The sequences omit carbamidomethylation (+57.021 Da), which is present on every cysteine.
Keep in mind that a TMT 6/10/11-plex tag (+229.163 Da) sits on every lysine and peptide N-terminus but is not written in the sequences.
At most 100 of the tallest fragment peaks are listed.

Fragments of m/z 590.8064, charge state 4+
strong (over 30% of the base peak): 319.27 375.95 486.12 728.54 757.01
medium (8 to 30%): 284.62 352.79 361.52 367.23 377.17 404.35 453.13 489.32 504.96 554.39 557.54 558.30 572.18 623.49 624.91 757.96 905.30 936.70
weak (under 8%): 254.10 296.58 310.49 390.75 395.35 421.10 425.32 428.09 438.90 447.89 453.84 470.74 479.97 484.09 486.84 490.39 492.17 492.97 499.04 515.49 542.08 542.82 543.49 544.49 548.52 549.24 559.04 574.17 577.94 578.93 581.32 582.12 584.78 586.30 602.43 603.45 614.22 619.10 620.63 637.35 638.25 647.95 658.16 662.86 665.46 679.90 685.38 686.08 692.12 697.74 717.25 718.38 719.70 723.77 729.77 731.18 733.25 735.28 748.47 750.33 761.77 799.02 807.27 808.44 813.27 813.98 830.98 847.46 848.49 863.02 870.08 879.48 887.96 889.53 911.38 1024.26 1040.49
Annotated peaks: 489.32 is y2, 602.43 is y3, 623.49 is y8++, 728.54 is y10++, 486.12 is y10+++, 757.01 is y11++, 504.96 is y11+++, 367.23 is b1, 735.28 is b4, 905.30 is b6, 558.30 is b8++, 936.70 is b14++, 624.91 is b14+++, 637.35 is b4-H3PO4, 319.27 is b4-H3PO4++, 750.33 is b5-H3PO4, 375.95 is b5-H3PO4++, 404.35 is b6-H3PO4++, 830.98 is b13-H3PO4++, 554.39 is b13-H3PO4+++, 453.13 is b6++ or b7-H3PO4++, 638.25 is b4-H3PO4 13C
Best candidate: HS[Phospho]NSLGPIFDHEDLLK
Estimated confidence: 0.50
Alternatives: HSNS[Phospho]LGPIFDHEDLLK, 0.50
The peaks do not settle the modification site.
Organism: Homo sapiens

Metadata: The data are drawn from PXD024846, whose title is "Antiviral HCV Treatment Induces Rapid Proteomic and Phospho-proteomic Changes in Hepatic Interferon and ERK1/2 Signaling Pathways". Sample: Homo sapiens. The study asks how the liver proteome and phosphoproteome change when chronic hepatitis C is treated with direct-acting antivirals. Paired liver biopsies from 8 patients, taken before and immediately after treatment, were TMT-labelled and analysed for global proteins and phosphopeptides. The instrument in this experiment was Orbitrap Fusion. Fragment masses are of low resolution, good to about 0.5 m/z.